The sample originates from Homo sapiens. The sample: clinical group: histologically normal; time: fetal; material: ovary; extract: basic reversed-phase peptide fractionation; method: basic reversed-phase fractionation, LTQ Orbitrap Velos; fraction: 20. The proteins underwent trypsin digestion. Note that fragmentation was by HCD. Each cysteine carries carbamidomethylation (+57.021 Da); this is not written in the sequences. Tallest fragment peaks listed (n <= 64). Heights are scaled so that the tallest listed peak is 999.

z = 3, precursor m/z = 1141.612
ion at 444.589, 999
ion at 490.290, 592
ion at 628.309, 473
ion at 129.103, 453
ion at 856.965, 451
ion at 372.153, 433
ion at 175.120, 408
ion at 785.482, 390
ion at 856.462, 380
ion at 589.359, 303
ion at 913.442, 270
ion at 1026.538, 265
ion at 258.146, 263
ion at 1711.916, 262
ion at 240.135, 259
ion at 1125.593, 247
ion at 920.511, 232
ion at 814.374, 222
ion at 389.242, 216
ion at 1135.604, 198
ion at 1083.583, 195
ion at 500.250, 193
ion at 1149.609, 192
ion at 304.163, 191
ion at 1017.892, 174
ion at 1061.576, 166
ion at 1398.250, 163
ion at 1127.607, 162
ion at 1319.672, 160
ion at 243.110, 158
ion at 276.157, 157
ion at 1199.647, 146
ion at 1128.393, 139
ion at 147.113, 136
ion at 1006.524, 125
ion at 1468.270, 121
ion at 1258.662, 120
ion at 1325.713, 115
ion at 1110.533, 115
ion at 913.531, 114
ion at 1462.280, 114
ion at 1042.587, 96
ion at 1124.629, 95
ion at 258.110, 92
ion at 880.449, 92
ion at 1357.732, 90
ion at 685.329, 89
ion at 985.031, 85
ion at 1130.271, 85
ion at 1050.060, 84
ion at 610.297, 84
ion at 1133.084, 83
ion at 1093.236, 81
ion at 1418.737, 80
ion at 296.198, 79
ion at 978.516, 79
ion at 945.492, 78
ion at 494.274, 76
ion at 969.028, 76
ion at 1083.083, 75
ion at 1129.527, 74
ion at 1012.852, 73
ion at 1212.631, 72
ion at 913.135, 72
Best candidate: GGQEKQGEVIVSIEEKPKEVSEEQPVVTLEK
Certainty: 99%
Mods: none | Elemental formula: C148H248N38O54 | Calculated mass: 3421.7828 Da | Matched intensity: 56% | Bonds covered: 22 of 30 | Observed mass: 3421.814 Da
Annotation:
ion at 444.589, 999 unassigned
ion at 490.290, 592 y4
ion at 628.309, 473 b6
ion at 129.103, 453 y1-18
ion at 856.965, 451 unassigned
ion at 372.153, 433 b4
ion at 175.120, 408 unassigned
ion at 785.482, 390 y7
ion at 856.462, 380 unassigned
ion at 589.359, 303 y5
ion at 913.442, 270 b9
ion at 1026.538, 265 unassigned
ion at 258.146, 263 y2-18
ion at 1711.916, 262 parent^2+
ion at 240.135, 259 unassigned
ion at 1125.593, 247 b11
ion at 920.511, 232 y16^2+
ion at 814.374, 222 b8
ion at 389.242, 216 y3
ion at 1135.604, 198 parent-18^3+
ion at 1083.583, 195 unassigned
ion at 500.250, 193 b5
ion at 1149.609, 192 y20^2+
ion at 304.163, 191 unassigned
ion at 1017.892, 174 unassigned
ion at 1061.576, 166 unassigned
ion at 1398.250, 163 y25^2+
ion at 1127.607, 162 unassigned
ion at 1319.672, 160 b24^2+
ion at 243.110, 158 b3
ion at 276.157, 157 y2
ion at 1199.647, 146 unassigned
ion at 1128.393, 139 unassigned
ion at 147.113, 136 y1
ion at 1006.524, 125 unassigned
ion at 1468.270, 121 unassigned
ion at 1258.662, 120 y11
ion at 1325.713, 115 b13
ion at 1110.533, 115 unassigned
ion at 913.531, 114 unassigned
ion at 1462.280, 114 y26^2+
ion at 1042.587, 96 y9
ion at 1124.629, 95 unassigned
ion at 258.110, 92 QE internal
ion at 880.449, 92 unassigned
ion at 1357.732, 90 y12
ion at 685.329, 89 b7
ion at 985.031, 85 y17^2+
ion at 1130.271, 85 unassigned
ion at 1050.060, 84 unassigned
ion at 610.297, 84 b6-18
ion at 1133.084, 83 unassigned
ion at 1093.236, 81 unassigned
ion at 1418.737, 80 unassigned
ion at 296.198, 79 PVV internal
ion at 978.516, 79 unassigned
ion at 945.492, 78 unassigned
ion at 494.274, 76 unassigned
ion at 969.028, 76 b18^2+
ion at 1083.083, 75 b20^2+
ion at 1129.527, 74 unassigned
ion at 1012.852, 73 unassigned
ion at 1212.631, 72 b12
ion at 913.135, 72 unassigned